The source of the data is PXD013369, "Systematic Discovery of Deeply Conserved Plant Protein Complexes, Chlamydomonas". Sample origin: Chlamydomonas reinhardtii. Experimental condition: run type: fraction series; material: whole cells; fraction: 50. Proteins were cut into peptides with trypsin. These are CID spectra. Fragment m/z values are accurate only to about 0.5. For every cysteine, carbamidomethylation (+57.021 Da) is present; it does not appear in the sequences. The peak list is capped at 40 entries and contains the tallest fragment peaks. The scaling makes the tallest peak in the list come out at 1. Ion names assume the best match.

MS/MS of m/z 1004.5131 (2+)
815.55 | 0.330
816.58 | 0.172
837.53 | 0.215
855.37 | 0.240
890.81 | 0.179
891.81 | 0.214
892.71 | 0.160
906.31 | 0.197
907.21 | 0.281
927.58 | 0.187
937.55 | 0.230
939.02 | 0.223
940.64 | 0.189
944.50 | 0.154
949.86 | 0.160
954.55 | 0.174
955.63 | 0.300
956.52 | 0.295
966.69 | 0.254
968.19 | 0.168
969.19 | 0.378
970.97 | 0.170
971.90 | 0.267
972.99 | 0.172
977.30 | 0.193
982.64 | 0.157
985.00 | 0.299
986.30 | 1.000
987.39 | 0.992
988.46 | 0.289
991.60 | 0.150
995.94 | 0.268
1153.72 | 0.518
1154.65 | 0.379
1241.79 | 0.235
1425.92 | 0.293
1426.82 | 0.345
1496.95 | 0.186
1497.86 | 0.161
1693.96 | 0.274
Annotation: 815.55 = y10, 1153.72 = y13, 1425.92 = y17, 1496.95 = y18, 927.58 = y23++, 855.37 = b12, 1693.96 = b22, 837.53 = b12-H2O, 816.58 = y10 isotope, 1154.65 = y13 isotope, 1497.86 = y18 isotope
ID: PGAASGAAGGASPLQGGGGSGKPAK, strong
Mods: none; Monoisotopic mass: 2007.0134 Da; Error: -0.9 ppm; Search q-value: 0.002; Protein match: Uncharacterized protein (CHLRE_12g510000v5, A0A2K3D2N5); Taxon: Chlamydomonas reinhardtii; Precursor neutral mass: 2007.012 Da; Termini: one end was not made by the enzyme